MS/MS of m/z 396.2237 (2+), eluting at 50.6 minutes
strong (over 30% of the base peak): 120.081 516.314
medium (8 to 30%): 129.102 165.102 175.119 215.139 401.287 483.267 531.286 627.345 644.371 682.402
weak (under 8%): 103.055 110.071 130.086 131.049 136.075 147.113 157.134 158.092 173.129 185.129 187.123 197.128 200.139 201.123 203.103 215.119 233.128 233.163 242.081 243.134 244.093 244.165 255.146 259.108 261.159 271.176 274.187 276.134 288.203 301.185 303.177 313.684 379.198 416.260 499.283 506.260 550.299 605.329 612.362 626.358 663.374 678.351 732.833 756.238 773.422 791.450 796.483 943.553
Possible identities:
- FAGDIIR, probability 98%
Calculated mass: 790.4337 Da | Explained intensity: 60% | Bond coverage: 5 of 6 | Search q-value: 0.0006 | Order not shown by the fragments: A2-G3
Peak labels:
immonium F: 120.081
y1-NH3: 158.092
y1: 175.119
int AGD: 244.093
y2-NH3: 271.176
b3: 276.134
y2: 288.203
y6-H2O++: 313.684
y3: 401.287
y4-NH3: 499.283
y4: 516.314
y6-H2O: 626.358
y6-NH3: 627.345
y6: 644.371

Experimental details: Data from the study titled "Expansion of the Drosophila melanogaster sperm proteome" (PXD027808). The sample is from Drosophila melanogaster. Sperm in LDS buffer with reducing agent, 1D SDS-PAGE, in-gel trypsin digestion; nano C18 EASY-spray column, 120 min acetonitrile gradient; Q Exactive, data-dependent Top 20 MS/MS. Cleavage enzyme: trypsin. Note that the instrument was Q Exactive.